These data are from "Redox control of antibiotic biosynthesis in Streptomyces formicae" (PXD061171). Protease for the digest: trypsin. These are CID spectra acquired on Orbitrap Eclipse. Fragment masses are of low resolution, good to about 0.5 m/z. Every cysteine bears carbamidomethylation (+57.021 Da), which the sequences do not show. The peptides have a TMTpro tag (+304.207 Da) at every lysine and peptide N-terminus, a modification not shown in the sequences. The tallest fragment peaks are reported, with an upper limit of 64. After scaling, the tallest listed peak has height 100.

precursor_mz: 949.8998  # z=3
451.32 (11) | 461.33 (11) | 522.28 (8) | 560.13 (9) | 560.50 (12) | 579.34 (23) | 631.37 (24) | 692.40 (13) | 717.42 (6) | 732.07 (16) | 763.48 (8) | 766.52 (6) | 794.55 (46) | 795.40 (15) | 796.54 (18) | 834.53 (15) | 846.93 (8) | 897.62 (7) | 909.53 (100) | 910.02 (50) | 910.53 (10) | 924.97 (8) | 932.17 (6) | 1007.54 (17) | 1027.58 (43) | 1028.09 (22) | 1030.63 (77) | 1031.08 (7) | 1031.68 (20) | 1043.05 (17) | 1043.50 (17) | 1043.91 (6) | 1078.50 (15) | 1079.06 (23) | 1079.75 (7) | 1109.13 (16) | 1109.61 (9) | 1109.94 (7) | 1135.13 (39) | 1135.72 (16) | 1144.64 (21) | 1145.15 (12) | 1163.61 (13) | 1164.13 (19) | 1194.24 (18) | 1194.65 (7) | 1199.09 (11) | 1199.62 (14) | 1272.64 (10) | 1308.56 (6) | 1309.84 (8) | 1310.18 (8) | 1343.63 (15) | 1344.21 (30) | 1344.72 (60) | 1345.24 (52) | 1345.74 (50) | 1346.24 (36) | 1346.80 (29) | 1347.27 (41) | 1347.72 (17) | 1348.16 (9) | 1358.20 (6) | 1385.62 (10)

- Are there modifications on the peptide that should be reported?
  No, nothing to report.

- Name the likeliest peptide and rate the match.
  GVVAYPYTTEKPVAALGAK, 0.99

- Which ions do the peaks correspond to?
  - y1, 451.32
- b2, 461.33
- y2, 522.28
- b3, 560.50
- y3, 579.34
- b4, 631.37
- y4, 692.40
- y9^2+, 732.07
- y5, 763.48
- a5, 766.52
- b5, 794.55
- b5 M+1, 795.40
- y10^2+ or y17^3+, 796.54
- y6, 834.53
- y11^2+, 846.93
- y12^2+, 897.62
- b11^2+, 909.53
- b13^2+, 1007.54
- y14^2+, 1027.58
- y8, 1030.63
- b14^2+, 1043.50
- b15^2+, 1079.06
- y15^2+, 1109.13
- b16^2+, 1135.13
- y16^2+, 1144.64
- b17^2+, 1164.13
- y17^2+, 1194.24
- b18^2+, 1199.62
- b10, 1385.62

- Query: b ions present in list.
  b2, b3, b4, b5, b10, b11, b13, b14, b15, b16, b17 and b18.

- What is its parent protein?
  Acetyl-CoA synthetase (ADP-forming) alpha chain (KY5_6943c, A0A291QJS1), residues 685 to 703.